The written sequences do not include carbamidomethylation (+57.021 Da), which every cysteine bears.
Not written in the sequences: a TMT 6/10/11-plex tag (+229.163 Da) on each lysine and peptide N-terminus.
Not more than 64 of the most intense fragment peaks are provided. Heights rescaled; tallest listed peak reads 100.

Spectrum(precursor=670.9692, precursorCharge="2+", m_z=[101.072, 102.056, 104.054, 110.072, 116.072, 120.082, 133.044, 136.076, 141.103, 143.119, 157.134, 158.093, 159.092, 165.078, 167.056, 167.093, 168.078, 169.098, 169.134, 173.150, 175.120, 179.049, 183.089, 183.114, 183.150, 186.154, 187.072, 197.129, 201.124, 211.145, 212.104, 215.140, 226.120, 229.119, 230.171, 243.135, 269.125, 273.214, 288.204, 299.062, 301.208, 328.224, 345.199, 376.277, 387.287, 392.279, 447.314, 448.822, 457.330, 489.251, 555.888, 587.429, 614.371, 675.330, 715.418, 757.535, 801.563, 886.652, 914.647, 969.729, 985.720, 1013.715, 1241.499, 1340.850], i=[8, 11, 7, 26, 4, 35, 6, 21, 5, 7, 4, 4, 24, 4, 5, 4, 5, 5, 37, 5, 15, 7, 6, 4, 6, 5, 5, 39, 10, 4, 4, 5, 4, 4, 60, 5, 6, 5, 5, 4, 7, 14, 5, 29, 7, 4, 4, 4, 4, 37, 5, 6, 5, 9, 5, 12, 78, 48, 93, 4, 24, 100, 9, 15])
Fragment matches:
230.171 intact tag
328.224 y3
448.822 b4-H2O++
555.888 b6++
587.429 b1
801.563 b3
886.652 a4
914.647 b4
985.720 a5
1013.715 b5
Ranking:
* KLTIVPVL (probable)
Modified residues: only the fixed ones
Mass error: +2.2 ppm
Share of listed intensity explained: 45%
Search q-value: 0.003
Precursor neutral mass: 1339.924 Da
Cleavage: one end was not made by the enzyme

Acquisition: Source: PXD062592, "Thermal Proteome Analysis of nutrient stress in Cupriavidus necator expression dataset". The sample is from Cupriavidus necator H16. Conditions of this sample: strain: H16; material: cells. enzyme=trypsin. The spectra were recorded on Q Exactive. Fragment m/z values are singly charged equivalents where a charge could be assigned, and as recorded otherwise.